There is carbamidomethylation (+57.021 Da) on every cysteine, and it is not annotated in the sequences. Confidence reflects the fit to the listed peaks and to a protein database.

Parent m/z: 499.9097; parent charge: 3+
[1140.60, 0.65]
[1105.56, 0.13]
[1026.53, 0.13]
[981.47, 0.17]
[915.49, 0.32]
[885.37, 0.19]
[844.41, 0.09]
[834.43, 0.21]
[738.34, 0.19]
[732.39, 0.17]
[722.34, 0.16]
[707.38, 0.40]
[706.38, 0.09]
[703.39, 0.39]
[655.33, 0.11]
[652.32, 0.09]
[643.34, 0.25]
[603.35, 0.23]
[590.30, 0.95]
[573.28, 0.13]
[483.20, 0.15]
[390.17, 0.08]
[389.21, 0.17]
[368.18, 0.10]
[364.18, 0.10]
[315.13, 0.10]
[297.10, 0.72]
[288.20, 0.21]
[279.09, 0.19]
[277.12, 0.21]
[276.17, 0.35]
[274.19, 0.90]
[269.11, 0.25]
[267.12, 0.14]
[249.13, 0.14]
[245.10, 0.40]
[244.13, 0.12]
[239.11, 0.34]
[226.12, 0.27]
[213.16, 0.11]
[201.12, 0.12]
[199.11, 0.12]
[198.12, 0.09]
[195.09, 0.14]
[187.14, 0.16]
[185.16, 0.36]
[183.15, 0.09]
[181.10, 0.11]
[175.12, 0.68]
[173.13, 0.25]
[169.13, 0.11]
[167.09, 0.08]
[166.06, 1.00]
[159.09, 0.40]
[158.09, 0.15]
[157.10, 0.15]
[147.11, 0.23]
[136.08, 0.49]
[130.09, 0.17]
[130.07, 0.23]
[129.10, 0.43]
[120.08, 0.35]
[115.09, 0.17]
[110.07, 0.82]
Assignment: THPM[Oxidation]PWETIDVR
Certainty: almost certain, 99%
Monoisotopic mass: 1496.7082 Da
Precursor error: -0.6 ppm
Protein's organism: Spodoptera frugiperda
Measured neutral mass: 1496.707 Da
Peaks accounted for: y1 = 175.12; y2 = 274.19; y3 = 389.21; y5 = 603.35; y6 = 732.39; b2 = 239.11; b4 = 483.20; y1-17 = 158.09; imm. H = 110.07; imm. W = 159.09

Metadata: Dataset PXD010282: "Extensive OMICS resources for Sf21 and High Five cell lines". Species listed for the study: Spodoptera frugiperda and Trichoplusia ni. Conditions of this sample: strain: Sf21; material: cells; extract: tryptic peptides, high pH reversed-phase prefractionated; method: MaxQuant Andromeda peak list, HCD FTMS. Enzyme used for proteolysis: trypsin. Multiply charged fragments may be listed at their singly charged m/z, since the data were charge-deconvoluted.